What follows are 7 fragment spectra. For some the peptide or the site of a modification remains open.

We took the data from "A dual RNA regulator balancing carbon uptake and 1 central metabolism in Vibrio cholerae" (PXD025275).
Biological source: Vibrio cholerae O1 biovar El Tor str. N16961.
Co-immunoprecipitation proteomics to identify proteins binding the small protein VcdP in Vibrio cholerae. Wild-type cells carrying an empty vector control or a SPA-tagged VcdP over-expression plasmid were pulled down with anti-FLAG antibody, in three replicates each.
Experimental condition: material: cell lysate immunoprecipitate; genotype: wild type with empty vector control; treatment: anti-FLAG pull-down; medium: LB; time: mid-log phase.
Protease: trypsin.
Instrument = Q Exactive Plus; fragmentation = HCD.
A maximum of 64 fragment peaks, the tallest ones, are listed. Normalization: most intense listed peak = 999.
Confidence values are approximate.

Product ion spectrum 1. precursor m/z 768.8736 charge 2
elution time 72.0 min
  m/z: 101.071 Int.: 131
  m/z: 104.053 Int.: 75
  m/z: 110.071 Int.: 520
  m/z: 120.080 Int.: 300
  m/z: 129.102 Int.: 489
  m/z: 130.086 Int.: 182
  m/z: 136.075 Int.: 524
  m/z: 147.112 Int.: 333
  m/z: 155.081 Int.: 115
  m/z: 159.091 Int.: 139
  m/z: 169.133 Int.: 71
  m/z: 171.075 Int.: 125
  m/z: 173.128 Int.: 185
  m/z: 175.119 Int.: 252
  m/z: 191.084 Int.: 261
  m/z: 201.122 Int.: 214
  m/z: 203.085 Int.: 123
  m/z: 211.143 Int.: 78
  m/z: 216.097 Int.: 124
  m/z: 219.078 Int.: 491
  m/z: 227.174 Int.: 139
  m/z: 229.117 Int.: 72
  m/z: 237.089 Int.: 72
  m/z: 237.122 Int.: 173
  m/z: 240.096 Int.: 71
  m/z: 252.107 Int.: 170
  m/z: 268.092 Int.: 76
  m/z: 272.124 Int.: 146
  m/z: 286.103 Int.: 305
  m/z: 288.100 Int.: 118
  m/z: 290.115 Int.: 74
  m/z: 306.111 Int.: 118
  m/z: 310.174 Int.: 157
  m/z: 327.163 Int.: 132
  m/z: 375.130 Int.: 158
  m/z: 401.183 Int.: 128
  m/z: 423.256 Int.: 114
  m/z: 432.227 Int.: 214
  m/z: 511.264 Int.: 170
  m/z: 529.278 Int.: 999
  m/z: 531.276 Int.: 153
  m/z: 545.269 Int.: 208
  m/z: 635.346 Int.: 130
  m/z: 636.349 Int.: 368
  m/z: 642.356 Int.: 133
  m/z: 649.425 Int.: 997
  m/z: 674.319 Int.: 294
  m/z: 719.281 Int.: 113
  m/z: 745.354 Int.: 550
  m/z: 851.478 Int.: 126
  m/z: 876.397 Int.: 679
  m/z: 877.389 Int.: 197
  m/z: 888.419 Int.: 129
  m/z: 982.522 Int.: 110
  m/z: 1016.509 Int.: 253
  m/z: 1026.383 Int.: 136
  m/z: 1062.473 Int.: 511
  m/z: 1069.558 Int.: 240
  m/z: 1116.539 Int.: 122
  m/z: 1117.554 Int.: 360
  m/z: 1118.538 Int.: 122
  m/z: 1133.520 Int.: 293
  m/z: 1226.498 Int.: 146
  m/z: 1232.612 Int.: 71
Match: M[Oxidation]ASITGGMQLPPGMK isolated at M+2 (0.99)
Chemical formula: C64H111N17O20S3; Monoisotopic mass: 1533.7353 Da; Backbone bonds with an ion: 7 of 14; Source protein: Nucleoid-associated protein VC_1055 (VC_1055, Q9KT50); Taxon: Vibrio cholerae
Peaks accounted for:
| m/z | ion |
|---|---|
| 147.112 | y_1 +K |
| 432.227 | y_4 +PGM |
| 529.278 | y_5 +P |
| 642.356 | y_6 +L |
| 1116.539 | y_11 |
| 219.078 | b_2 +M[Oxidation]A |
| 306.111 | b_3 +S |
| 129.102 | y_1-H2O |
| 130.086 | y_1-NH3 |
| 155.081 | b_2-CH4SO |
| 288.100 | b_3-H2O |
| 401.183 | b_4-H2O |
| 191.084 | a_2 |
| 216.097 | int. TGG |
| 101.071 | imm. Q |
| 104.053 | imm. M |

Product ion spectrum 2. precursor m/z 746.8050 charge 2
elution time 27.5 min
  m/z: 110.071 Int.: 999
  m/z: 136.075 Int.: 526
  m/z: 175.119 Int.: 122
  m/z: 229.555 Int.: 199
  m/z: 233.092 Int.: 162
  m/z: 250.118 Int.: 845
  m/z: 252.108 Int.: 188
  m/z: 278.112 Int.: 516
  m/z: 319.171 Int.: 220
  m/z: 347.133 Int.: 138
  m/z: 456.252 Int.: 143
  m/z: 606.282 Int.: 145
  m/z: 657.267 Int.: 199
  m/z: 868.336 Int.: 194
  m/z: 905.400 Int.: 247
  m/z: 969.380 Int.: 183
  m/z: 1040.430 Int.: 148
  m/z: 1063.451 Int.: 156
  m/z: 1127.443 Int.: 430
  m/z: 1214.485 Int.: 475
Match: NYSSATDM[Oxidation]ATDGSR isolated at M+1 (0.99)
Chemical formula: C57H90N18O27S; Monoisotopic mass: 1490.5944 Da; Backbone bonds with an ion: 8 of 13; Source protein: Outer membrane protein assembly factor BamB (bamB, Q9KTW8); Taxon: Vibrio cholerae
Peaks accounted for:
| m/z | ion |
|---|---|
| 175.119 | y_1 +R |
| 319.171 | y_3 +GS |
| 606.282 | y_6 +ATD |
| 868.336 | y_8 +DM[Oxidation] |
| 969.380 | y_9 +T |
| 1040.430 | y_10 +A |
| 1127.443 | y_11 +S |
| 1214.485 | y_12 +S |
| 278.112 | b_2 +NY |
| 347.133 | b_3-H2O |
| 250.118 | a_2 |
| 136.075 | imm. Y |

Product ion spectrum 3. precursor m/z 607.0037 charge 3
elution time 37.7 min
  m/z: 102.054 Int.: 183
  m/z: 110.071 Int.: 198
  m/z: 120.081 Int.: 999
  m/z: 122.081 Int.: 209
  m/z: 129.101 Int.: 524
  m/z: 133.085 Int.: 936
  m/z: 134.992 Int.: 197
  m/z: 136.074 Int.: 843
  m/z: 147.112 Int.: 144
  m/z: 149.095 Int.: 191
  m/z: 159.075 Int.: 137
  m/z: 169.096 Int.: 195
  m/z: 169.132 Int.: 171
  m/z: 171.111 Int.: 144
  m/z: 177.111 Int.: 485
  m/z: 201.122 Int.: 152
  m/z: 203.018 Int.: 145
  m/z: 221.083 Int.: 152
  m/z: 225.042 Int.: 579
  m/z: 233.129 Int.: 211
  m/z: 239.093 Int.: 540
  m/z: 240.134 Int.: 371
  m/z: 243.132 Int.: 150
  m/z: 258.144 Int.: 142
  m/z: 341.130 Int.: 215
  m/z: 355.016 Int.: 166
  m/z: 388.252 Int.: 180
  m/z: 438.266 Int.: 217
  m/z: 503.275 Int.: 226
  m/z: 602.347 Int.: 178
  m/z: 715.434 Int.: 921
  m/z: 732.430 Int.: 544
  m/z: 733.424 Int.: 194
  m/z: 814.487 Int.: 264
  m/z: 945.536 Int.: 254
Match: GTVVAIENGYVLVDAGLK isolated at M+1 (0.50); GTVVAIEN[Deamidated]GYVLVDAGLK (0.40)
Source protein: 30S ribosomal protein S1 (VC_1915, Q9KQT3); Taxon: Vibrio cholerae
Peaks accounted for (top candidate):
| m/z | ion |
|---|---|
| 147.112 | y_1 +K |
| 388.252 | y_4 +AGL |
| 503.275 | y_5 +D |
| 602.347 | y_6 +V |
| 715.434 | y_7 +L |
| 814.487 | y_8 +V |
| 159.075 | b_2 +GT |
| 258.144 | b_3 +V |
| 129.101 | y_1-H2O |
| 240.134 | b_3-H2O |
| 102.054 | imm. E |
| 136.074 | imm. Y |

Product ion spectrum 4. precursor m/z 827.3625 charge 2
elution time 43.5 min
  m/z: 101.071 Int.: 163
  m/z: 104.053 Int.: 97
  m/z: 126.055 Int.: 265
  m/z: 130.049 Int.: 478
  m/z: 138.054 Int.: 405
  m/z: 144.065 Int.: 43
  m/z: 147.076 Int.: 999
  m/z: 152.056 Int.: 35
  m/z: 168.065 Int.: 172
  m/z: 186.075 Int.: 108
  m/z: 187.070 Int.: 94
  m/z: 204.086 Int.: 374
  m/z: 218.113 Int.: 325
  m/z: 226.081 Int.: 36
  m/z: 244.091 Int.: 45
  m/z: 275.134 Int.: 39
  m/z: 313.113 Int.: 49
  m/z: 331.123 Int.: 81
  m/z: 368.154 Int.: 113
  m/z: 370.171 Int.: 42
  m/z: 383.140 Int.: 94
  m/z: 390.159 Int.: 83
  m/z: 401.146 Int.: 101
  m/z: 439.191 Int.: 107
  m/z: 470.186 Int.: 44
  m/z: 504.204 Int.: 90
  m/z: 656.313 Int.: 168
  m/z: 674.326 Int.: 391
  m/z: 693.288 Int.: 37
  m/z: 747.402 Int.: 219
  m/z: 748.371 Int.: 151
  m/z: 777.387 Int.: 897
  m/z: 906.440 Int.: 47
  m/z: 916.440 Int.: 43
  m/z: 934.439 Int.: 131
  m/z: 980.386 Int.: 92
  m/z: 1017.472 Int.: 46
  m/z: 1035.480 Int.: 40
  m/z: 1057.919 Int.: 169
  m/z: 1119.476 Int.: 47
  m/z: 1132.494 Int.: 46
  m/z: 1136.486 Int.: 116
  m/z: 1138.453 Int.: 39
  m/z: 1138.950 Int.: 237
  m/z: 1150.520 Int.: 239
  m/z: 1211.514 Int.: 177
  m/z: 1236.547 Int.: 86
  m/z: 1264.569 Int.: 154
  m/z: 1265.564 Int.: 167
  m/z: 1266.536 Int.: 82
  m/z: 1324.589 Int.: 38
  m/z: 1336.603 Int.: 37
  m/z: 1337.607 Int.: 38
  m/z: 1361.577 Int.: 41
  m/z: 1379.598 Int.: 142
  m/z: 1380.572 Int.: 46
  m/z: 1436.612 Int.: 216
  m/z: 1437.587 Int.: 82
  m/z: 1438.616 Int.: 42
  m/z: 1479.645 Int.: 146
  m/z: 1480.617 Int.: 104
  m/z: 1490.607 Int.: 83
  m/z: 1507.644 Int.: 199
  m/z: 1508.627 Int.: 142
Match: EGMTVRPYTDNN[Deamidated]GAQ (0.99)
Chemical formula: C67H104N20O27S; Monoisotopic mass: 1652.7100 Da; Backbone bonds with an ion: 11 of 14; Source protein: Periplasmic linker protein, putative (VC_1756, Q9KR86); Taxon: Vibrio cholerae
Peaks accounted for:
| m/z | ion |
|---|---|
| 147.076 | y_1 +Q |
| 218.113 | y_2 +A |
| 275.134 | y_3 +G |
| 390.159 | y_4 +N[Deamidated] |
| 504.204 | y_5 +N |
| 980.386 | y_9 |
| 1136.486 | y_10 +R |
| 1336.603 | y_12 +TV |
| 187.070 | b_2 +EG |
| 674.326 | b_6 |
| 934.439 | b_8 +PY |
| 1035.480 | b_9 +T |
| 1150.520 | b_10 +D |
| 1264.569 | b_11 +N |
| 1379.598 | b_12 +N[Deamidated] |
| 1436.612 | b_13 +G |
| 1507.644 | b_14 +A |
| 130.049 | y_1-NH3 |
| 1119.476 | y_10-NH3 |
| 401.146 | b_4-H2O |
| 656.313 | b_6-H2O |
| 916.440 | b_8-H2O |
| 1017.472 | b_9-H2O |
| 1132.494 | b_10-H2O |
| 1361.577 | b_12-H2O |
| 1490.607 | b_14-NH3 |
| 906.440 | a_8 |
| 1479.645 | a_14 |
| 244.091 | int. N[Deamidated]GA |
| 313.113 | int. TDN-H2O |
| 331.123 | int. TDN |
| 101.071 | imm. Q |
| 104.053 | imm. M |
| 1265.564 | b_11+i |
| 1337.607 | y_12+i |

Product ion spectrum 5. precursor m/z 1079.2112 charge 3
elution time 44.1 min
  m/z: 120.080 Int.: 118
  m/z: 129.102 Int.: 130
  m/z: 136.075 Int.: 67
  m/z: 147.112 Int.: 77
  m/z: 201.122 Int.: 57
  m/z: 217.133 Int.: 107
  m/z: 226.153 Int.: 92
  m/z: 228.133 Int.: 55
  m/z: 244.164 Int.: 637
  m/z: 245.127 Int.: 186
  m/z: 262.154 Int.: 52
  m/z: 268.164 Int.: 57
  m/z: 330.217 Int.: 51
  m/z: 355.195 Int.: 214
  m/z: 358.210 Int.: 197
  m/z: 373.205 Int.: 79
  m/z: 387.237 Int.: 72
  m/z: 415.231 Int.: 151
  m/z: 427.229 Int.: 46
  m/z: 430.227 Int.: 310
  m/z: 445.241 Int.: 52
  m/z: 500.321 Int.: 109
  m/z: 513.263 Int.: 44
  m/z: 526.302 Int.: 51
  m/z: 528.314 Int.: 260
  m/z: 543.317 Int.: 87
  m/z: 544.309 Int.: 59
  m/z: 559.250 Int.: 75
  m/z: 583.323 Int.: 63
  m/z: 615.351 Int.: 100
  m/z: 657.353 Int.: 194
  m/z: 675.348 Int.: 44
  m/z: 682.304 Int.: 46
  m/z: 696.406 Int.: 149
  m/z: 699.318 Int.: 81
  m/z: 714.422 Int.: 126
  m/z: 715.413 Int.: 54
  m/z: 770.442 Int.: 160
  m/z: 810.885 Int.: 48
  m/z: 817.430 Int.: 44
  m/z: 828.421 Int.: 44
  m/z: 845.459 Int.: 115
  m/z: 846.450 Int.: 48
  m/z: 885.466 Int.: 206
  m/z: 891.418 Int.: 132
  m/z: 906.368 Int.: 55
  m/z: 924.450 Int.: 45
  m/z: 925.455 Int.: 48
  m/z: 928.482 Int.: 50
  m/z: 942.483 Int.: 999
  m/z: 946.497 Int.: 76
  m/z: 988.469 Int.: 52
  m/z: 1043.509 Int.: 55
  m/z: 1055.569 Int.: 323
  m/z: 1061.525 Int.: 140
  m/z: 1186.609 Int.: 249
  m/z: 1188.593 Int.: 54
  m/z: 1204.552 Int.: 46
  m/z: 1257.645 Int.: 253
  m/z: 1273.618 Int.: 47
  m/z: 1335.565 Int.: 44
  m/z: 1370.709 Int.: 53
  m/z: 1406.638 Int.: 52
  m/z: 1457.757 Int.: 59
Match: GLPFISVMTDPTM[Oxidation]GGVSASLAMLGDINIGEPK isolated at M+1 (0.95)
Chemical formula: C141H232N34O46S3; Monoisotopic mass: 3233.6022 Da; Backbone bonds with an ion: 21 of 31; Source protein: Acetyl-coenzyme A carboxylase carboxyl transferase subunit beta (accD, Q9KTA3); Taxon: Vibrio cholerae
Peaks accounted for:
| m/z | ion |
|---|---|
| 147.112 | y_1 +K |
| 244.164 | y_2 +P |
| 373.205 | y_3 +E |
| 430.227 | y_4 +G |
| 543.317 | y_5 +I |
| 657.353 | y_6 +N |
| 770.442 | y_7 +I |
| 885.466 | y_8 +D |
| 942.483 | y_9 +G |
| 1055.569 | y_10 +L |
| 1186.609 | y_11 +M |
| 1257.645 | y_12 +A |
| 1457.757 | y_14 +SL |
| 268.164 | b_3 +GLP |
| 415.231 | b_4 +F |
| 528.314 | b_5 +I |
| 615.351 | b_6 +S |
| 714.422 | b_7 +V |
| 845.459 | b_8 +M |
| 946.497 | b_9 +T |
| 1061.525 | b_10 +D |
| 129.102 | y_1-H2O |
| 226.153 | y_2-H2O |
| 355.195 | y_3-H2O |
| 925.455 | y_9-NH3 |
| 696.406 | b_7-H2O |
| 928.482 | b_9-H2O |
| 1043.509 | b_10-H2O |
| 387.237 | a_4 |
| 500.321 | a_5 |
| 201.122 | int. IS |
| 217.133 | int. PF-CO |
| 228.133 | int. IN |
| 245.127 | int. PF |
| 358.210 | int. LPF |
| 445.241 | int. PFIS |
| 544.309 | int. PFISV |
| 559.250 | int. PTM[Oxidation]GGV |
| 675.348 | int. PFISVM |
| 120.080 | imm. F |

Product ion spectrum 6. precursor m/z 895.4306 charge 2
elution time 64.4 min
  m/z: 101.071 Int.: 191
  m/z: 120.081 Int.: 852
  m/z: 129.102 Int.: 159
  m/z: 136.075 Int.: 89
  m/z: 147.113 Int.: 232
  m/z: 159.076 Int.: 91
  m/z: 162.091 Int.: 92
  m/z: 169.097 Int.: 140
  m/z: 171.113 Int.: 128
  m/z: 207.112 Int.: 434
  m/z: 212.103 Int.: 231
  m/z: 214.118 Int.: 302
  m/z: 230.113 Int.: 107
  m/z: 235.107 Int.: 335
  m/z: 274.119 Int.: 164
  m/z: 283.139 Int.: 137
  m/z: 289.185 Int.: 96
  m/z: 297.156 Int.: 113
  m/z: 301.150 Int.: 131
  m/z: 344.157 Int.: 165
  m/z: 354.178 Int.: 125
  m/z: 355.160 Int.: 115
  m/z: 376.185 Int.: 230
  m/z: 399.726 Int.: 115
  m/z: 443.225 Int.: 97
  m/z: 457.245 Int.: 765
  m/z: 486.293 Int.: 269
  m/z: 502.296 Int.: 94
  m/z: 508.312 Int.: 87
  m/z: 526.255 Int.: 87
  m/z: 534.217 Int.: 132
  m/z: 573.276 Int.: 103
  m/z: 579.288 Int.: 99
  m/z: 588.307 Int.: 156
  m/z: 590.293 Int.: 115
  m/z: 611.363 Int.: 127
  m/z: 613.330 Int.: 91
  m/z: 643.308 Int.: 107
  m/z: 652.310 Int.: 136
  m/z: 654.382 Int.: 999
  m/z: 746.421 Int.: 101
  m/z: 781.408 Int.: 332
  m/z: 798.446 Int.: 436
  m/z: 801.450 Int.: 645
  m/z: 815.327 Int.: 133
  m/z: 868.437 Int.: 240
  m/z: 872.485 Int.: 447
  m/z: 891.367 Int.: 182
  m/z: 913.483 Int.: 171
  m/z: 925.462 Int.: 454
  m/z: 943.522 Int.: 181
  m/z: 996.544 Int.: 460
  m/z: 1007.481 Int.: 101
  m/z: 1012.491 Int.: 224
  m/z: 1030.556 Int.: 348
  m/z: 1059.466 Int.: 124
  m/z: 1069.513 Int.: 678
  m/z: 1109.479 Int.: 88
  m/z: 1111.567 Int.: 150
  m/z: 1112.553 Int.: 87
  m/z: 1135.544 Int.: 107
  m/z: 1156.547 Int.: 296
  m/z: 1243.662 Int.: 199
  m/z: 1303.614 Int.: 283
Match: SFSDELDPTPAQNVAAK (0.99)
Chemical formula: C77H120N20O29; Monoisotopic mass: 1788.8530 Da; Backbone bonds with an ion: 8 of 16; Source protein: Membrane protein insertase YidC (yidC, Q9KVY4); Taxon: Vibrio cholerae
Peaks accounted for:
| m/z | ion |
|---|---|
| 147.113 | y_1 +K |
| 289.185 | y_3 +AA |
| 502.296 | y_5 +NV |
| 798.446 | y_8 +PAQ |
| 399.726 | y_8^2 |
| 996.544 | y_10 +PT |
| 1111.567 | y_11 +D |
| 235.107 | b_2 +SF |
| 891.367 | b_8 |
| 129.102 | y_1-H2O |
| 613.330 | y_6-NH3 |
| 207.112 | a_2 |
| 297.156 | int. PAQ |
| 101.071 | imm. Q |
| 120.081 | imm. F |

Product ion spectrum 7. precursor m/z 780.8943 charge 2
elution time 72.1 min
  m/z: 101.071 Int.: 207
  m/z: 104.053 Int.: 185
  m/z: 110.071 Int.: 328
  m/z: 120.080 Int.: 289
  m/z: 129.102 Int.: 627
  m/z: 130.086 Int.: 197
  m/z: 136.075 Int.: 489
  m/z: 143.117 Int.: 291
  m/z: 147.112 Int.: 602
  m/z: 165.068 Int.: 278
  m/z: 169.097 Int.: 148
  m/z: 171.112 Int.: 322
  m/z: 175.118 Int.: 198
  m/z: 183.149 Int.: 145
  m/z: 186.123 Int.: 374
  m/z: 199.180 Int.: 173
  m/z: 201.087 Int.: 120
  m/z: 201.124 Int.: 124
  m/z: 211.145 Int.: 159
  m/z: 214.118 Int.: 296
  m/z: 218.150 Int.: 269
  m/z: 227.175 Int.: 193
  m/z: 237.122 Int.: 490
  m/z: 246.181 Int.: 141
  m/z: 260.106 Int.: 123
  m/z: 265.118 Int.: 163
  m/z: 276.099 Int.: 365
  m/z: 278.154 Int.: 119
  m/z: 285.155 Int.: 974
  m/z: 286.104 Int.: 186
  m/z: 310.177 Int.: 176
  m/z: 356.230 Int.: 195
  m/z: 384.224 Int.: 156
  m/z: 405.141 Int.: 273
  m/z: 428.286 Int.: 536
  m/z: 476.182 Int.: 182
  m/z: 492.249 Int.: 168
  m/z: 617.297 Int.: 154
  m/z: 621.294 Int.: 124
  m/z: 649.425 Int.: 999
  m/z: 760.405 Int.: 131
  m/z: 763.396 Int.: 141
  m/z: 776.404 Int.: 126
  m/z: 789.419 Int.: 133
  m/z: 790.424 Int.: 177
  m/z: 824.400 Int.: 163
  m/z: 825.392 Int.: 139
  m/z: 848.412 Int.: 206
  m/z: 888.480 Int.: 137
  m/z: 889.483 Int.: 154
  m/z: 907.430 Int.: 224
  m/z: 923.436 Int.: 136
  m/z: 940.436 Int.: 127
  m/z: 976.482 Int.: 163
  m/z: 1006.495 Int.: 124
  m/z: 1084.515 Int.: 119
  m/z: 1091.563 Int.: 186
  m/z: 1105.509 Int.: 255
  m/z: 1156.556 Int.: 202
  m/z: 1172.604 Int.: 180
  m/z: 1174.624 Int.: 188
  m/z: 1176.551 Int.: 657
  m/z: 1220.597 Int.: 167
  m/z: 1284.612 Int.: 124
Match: AVNVAEQNLEDVMK isolated at M+1 (0.99)
Chemical formula: C65H110N18O24S; Monoisotopic mass: 1558.7661 Da; Backbone bonds with an ion: 10 of 13; Source protein: L-threonine 3-dehydrogenase (tdh, Q9KL62); Taxon: Vibrio cholerae
Peaks accounted for:
| m/z | ion |
|---|---|
| 147.112 | y_1 +K |
| 278.154 | y_2 +M |
| 492.249 | y_4 +DV |
| 621.294 | y_5 +E |
| 848.412 | y_7 +NL |
| 976.482 | y_8 +Q |
| 1105.509 | y_9 +E |
| 1176.551 | y_10 +A |
| 171.112 | b_2 +AV |
| 285.155 | b_3 +N |
| 384.224 | b_4 +V |
| 129.102 | y_1-H2O |
| 130.086 | y_1-NH3 |
| 143.117 | a_2 |
| 356.230 | a_4 |
| 101.071 | imm. Q |
| 104.053 | imm. M |